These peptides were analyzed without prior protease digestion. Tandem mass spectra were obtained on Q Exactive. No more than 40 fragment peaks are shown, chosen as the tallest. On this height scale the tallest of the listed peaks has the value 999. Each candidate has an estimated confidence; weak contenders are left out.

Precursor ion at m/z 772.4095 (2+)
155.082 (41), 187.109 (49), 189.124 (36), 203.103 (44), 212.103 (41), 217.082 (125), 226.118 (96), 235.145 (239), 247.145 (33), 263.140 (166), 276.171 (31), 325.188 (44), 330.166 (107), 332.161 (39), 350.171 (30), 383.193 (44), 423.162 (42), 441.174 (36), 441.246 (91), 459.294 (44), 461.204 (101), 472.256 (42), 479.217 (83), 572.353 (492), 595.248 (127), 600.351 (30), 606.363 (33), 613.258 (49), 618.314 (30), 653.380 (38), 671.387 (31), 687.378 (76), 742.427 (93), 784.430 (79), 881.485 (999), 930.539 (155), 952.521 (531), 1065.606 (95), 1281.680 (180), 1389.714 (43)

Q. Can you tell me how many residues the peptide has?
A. It has 15 residues.

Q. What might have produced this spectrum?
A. YVSEIAPPDVRGALG
Reliability: high, 99%

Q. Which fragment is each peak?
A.
187.109	int. VS
189.124	y2
217.082	int. SE
235.145	a2
263.140	b2
330.166	int. SEI
332.161	b3-H2O
350.171	b3
441.246	y9^2+
461.204	b4-H2O
479.217	b4
572.353	y6
687.378	y7
784.430	y8
881.485	y9
952.521	y10
1065.606	y11
1281.680	y13